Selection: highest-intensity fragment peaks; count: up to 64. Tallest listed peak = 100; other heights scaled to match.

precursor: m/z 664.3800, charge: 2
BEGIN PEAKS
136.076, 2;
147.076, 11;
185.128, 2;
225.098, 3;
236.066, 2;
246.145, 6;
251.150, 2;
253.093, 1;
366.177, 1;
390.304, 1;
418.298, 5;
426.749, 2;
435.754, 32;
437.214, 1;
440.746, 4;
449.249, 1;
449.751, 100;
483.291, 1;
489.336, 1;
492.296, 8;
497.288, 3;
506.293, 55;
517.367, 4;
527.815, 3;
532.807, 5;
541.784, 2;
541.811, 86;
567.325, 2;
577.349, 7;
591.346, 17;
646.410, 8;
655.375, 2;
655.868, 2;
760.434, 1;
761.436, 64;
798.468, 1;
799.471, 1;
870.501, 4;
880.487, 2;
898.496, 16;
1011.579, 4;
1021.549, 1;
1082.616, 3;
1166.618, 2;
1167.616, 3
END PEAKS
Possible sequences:
1. [TMTpro]-LVEDHLAVQ, 0.99
PTMs: a TMTpro tag on the N-terminus; Elemental formula: C53[13C]7H99N13[15N]2O18; Calculated mass: 1326.7468 Da; Share of listed intensity explained: 86%; Peptide ends: one end was not made by the enzyme; Residues the ladder does not order: none
Peaks accounted for:
147.076,y1
246.145,y2
567.325,y5
418.298,b1
517.367,b2
646.410,b3
761.436,b4
898.496,b5
449.751,b5++
1011.579,b6
506.293,b6++
1082.616,b7
541.811,b7++
591.346,b8++
880.487,b5-H2O
440.746,b5-H2O++
497.288,b6-H2O++
532.807,b7-H2O++
390.304,a1
870.501,a5
655.375,precursor-H2O++
655.868,precursor-NH3++
185.128,int(LA)
225.098,int(DH-CO)
251.150,int(HL)
253.093,int(DH)
366.177,int(DHL)
437.214,int(DHLA)

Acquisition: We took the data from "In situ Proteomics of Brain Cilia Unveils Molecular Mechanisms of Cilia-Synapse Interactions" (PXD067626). The analysed material came from Mus musculus. Sample details: extract: streptavidin-enriched biotinylated proteins; fraction: fraction 2. The digest was prepared with trypsin. The technique used to fragment the peptides was HCD.